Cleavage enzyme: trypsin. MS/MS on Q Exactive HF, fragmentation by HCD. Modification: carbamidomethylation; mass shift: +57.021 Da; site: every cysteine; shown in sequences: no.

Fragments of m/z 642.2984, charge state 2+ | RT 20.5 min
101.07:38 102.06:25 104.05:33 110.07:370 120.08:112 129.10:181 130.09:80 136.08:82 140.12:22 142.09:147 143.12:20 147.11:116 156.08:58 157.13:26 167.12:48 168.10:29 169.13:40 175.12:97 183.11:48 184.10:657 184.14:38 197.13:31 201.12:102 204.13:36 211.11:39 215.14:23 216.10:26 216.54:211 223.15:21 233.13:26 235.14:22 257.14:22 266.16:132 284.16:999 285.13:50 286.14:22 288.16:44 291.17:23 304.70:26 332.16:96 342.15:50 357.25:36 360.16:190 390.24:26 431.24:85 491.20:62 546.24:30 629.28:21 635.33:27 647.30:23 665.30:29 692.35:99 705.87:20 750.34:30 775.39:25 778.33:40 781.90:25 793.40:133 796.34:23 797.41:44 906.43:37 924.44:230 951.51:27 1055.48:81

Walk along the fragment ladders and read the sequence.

The precursor, m/z 642.2984 with charge state 2+, has neutral mass 1282.582 Da.

The y ladder begins at 19.018 (water plus a proton) and is read from the C-terminus:
y1 147.11: +128.09 = K
y3 431.24: +284.13 = a mass that would fit F + H
y5 635.33: +204.09 = a mass that would fit F + G
y6 692.35: +57.02 = G
y7 793.40: +101.05 = T
y8 924.44: +131.04 = M
y9 1055.48: +131.04 = M
Beyond the last y ion, up to the whole peptide (MH+): 228.11 = a mass that would fit D + L/I, or E + V, or M + P

Series: b; read from: N-terminus; start: a proton (1.007):
b(n) 360.16: +359.15 = a stretch of undetermined residues
b(n) 491.20: +131.04 = M

The steps fix <gap 228.11>MMTG<gap 204.09><gap 284.13>K, where a mass stands for residues that they leave open.

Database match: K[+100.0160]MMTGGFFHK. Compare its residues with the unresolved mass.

Gap 228.11 -> K[+100.0160] (228.111)
Gap 204.09 -> GF (204.090)
Gap 284.13 -> FH (284.127)
The whole peptide comes to 1282.584 Da, against 1282.582 measured.

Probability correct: 0.99
What each peak is:
104.05  imm M
110.07  imm H
120.08  imm F
129.10  y1-H2O
130.09  y1-NH3
147.11  y1
201.12  a1
216.10  int TGG
266.16  y2-H2O
332.16  a2
342.15  b2-H2O
360.16  b2
431.24  y3
491.20  b3
635.33  y5
692.35  y6
775.39  y7-H2O
793.40  y7
906.43  y8-H2O
924.44  y8
1055.48  y9